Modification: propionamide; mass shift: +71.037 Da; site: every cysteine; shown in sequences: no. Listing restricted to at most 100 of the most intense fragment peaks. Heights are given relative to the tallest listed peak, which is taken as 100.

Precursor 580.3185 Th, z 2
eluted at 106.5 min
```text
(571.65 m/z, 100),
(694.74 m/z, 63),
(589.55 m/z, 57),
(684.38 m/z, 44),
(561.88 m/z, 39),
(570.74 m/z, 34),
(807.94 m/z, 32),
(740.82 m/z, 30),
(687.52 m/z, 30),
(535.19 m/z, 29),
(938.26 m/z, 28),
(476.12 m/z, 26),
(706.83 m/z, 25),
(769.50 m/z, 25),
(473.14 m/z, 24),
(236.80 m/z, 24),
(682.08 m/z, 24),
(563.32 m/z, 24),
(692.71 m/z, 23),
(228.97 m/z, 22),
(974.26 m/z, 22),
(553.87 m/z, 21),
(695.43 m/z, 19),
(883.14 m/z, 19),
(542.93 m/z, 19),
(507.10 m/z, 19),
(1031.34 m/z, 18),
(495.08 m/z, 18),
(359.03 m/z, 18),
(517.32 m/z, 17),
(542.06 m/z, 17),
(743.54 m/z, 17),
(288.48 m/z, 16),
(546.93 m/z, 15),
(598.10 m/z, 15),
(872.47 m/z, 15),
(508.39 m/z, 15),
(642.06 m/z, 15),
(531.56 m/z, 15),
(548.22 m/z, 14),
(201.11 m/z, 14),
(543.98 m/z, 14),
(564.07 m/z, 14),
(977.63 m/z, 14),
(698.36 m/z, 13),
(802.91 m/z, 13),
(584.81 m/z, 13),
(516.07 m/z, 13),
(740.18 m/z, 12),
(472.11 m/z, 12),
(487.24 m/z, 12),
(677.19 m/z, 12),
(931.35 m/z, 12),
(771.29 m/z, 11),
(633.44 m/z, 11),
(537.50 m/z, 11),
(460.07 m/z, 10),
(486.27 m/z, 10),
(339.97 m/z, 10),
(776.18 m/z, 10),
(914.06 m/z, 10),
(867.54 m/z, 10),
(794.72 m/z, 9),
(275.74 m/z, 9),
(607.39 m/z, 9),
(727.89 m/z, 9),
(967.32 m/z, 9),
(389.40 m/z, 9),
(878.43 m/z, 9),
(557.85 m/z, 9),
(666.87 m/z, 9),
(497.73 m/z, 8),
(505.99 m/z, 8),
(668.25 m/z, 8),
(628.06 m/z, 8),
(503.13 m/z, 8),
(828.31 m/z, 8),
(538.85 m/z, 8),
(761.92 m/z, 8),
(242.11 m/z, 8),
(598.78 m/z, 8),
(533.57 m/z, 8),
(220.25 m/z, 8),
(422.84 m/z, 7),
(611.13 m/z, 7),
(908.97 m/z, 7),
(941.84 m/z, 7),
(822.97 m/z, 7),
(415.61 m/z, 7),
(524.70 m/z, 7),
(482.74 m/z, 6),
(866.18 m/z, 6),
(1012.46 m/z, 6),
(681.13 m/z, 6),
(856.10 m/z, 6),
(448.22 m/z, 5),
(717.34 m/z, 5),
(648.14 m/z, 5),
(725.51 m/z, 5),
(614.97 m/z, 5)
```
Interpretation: DLENVLSLTR - 0.99
PTMs: none; Elemental formula: C49H86N14O18; Calculated mass: 1158.6245 Da; Error: -1.7 ppm; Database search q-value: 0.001; Measured neutral mass: 1158.622 Da; Order not shown by the fragments: D1-L2, E3-N4, L8-R10
Marked peaks: 571.65: precursor-H2O++, 589.55: y5, 684.38: b6, 476.12: y4, 228.97: b2, 201.11: a2, 472.11: b4, 931.35: y8, 771.29: b7, 867.54: b8-NH3, 389.40: y3

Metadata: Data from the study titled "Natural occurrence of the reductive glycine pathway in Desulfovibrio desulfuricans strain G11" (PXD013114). Organism: Desulfovibrio falkowii. Protein digestion was performed with trypsin. Acquisition details: instrument LTQ Orbitrap, fragmentation CID. Fragment m/z values are accurate only to about 0.5.